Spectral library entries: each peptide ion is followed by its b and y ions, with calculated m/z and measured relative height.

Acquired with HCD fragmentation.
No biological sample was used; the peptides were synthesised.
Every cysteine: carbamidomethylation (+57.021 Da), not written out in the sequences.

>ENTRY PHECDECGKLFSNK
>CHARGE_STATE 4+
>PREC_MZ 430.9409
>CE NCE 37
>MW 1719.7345
"m/z","Abund","assignment"
"235.119","100","b2"
"348.188","28","y3"
"495.256","22","y4"
"261.156","16","y2"
"364.162","16","b3"
"608.340","16","y5"
"147.113","15","y1"
"639.219","12","b5"
"477.247","8","y8++"
"524.192","6","b4"
"793.457","4","y7"
"320.113","3","b5++"
"768.262","3","b6"
"262.600","2","b4++"
"397.232","2","y7++"
"985.314","2","b8"
"736.435","1","y6"
END

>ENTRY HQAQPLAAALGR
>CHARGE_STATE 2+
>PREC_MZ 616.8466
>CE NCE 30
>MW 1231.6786
"m/z","Abund","assignment"
"967.568","100","y10"
"768.473","76","y8"
"266.125","57","b2"
"1095.627","28","y11"
"896.531","25","y9"
"465.220","21","b4"
"337.162","13","b3"
"558.336","6","y6"
"175.119","5","y1"
"487.299","5","y5"
"548.317","5","y11++"
"232.140","2","y2"
"416.262","2","y4"
"888.469","2","b9"
"384.740","1","y8++"
"671.420","1","y7"
END

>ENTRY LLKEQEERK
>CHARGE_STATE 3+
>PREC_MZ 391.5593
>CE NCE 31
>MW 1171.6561
"m/z","Abund","assignment"
"818.400","100","y6"
"473.751","68","y7++"
"530.293","57","y8++"
"689.358","35","y5"
"147.113","23","y1"
"409.704","22","y6++"
"432.257","21","y3"
"561.299","18","y4"
"303.214","10","y2"
"227.175","5","b2"
"946.495","3","y7"
END

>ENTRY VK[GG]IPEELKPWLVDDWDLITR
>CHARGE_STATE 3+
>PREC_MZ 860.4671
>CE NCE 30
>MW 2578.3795
"m/z","Abund","assignment"
"1063.052","100","y17++"
"455.298","39","b3"
"1119.594","34","y18++"
"1528.779","33","y12"
"342.214","23","b2"
"764.893","14","y12++"
"1033.495","13","y8"
"1132.563","13","y9"
"803.441","8","y6"
"828.941","8","y13++"
"918.468","8","y7"
"1245.647","8","y10"
"502.335","7","y4"
"923.520","5","b7"
"810.436","4","b6"
"885.483","4","y14++"
"950.004","3","y15++"
"1014.525","3","y16++"
"175.119","2","y1"
"617.362","2","y5"
"773.953","2","b12++"
"1051.615","2","b8"
"1431.727","2","y11"
"1656.874","2","y13"
"276.167","1","y2"
"389.251","1","y3"
"667.877","1","b10++"
"724.419","1","b11++"
"1240.663","1","y19++"
END

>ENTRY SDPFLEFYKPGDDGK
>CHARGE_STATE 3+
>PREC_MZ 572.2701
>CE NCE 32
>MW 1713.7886
"m/z","Abund","assignment"
"588.262","100","y6"
"634.812","39","y11++"
"756.872","39","y13++"
"708.346","37","y12++"
"204.134","35","y2"
"203.066","34","b2"
"716.357","19","y7"
"294.635","18","y6++"
"578.269","16","y10++"
"1026.489","16","y9"
"319.161","15","y3"
"879.421","15","y8"
"1155.532","13","y10"
"513.748","12","y9++"
"1268.616","8","y11"
"147.113","6","y1"
"491.210","6","y5"
"358.682","4","y7++"
"300.119","2","b3"
"434.188","2","y4"
"1415.684","2","y12"
END

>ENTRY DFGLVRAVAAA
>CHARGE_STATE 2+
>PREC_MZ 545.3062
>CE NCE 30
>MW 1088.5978
"m/z","Abund","assignment"
"827.510","100","y9"
"929.520","63","b9"
"657.404","48","y7"
"320.124","45","b3"
"161.092","43","y2"
"263.103","33","b2"
"858.483","33","b8"
"759.415","17","b7"
"558.336","16","y6"
"1000.557","12","b10"
"770.488","10","y8"
"232.129","9","y3"
"380.211","8","b7++"
"433.208","8","b4"
"465.264","7","b9++"
"429.745","6","b8++"
"688.378","5","b6"
"344.692","2","b6++"
"500.782","2","b10++"
END

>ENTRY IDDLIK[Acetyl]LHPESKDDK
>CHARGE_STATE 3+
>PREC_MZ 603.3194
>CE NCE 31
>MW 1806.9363
"m/z","Abund","assignment"
"847.933","100","y14++"
"676.364","76","y11++"
"790.420","76","y13++"
"818.389","73","y7"
"619.822","56","y10++"
"344.145","50","b3"
"229.118","46","b2"
"732.906","39","y12++"
"147.113","38","y1"
"955.448","33","y8"
"262.140","30","y2"
"1068.532","23","y9"
"457.229","17","b4"
"1238.638","9","y10"
"377.167","8","y3"
END

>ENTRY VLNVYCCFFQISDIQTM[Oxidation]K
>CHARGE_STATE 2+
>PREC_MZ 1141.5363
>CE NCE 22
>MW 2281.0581
"m/z","Abund","assignment"
"838.398","100","y7"
"523.254","56","y4"
"1444.675","50","b11"
"1693.738","48","y13"
"951.482","47","y8"
"1079.540","44","y9"
"327.203","42","b3"
"1856.802","42","y14"
"426.271","39","b4"
"395.196","38","y3"
"1226.609","38","y10"
"1533.708","36","y12"
"1035.460","35","y16++"
"1331.591","29","b10"
"1203.533","26","b9"
"589.334","24","b5"
"751.365","23","y6"
"1373.677","22","y11"
"1056.464","20","b8"
"928.904","19","y14++"
"636.339","18","y5"
"1759.818","18","b14"
"749.365","15","b6"
"978.439","13","y15++"
"294.148","11","y2"
"1887.877","11","b15"
"1531.707","9","b12"
"909.396","8","b7"
"1646.734","8","b13"
"213.160","6","b2"
"1092.002","6","y17++"
"147.113","4","y1"
"847.373","4","y13++"
"1955.870","4","y15"
END

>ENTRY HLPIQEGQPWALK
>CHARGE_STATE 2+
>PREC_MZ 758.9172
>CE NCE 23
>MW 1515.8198
"m/z","Abund","assignment"
"251.150","100","b2"
"1266.684","94","y11"
"633.846","17","y11++"
"690.388","12","y12++"
"614.366","7","y5"
"903.468","4","b8"
"147.113","3","y1"
"260.197","3","y2"
"629.322","3","b11++"
"799.446","3","y7"
"331.234","2","y3"
"461.287","2","b4"
"718.388","2","b6"
"928.489","2","y8"
"1056.547","2","y9"
"1186.600","2","b10"
"1257.637","2","b11"
"1370.722","2","b12"
"589.346","1","b5"
"593.804","1","b10++"
END

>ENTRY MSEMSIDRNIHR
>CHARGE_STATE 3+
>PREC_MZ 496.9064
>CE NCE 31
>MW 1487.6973
"m/z","Abund","assignment"
"679.336","100","y11++"
"635.820","37","y10++"
"571.298","26","y9++"
"505.778","13","y8++"
"175.119","11","y1"
"348.207","10","y5++"
"219.080","6","b2"
"312.178","2","y2"
"348.122","2","b3"
"405.720","2","y6++"
"462.262","2","y7++"
"539.305","1","y4"
END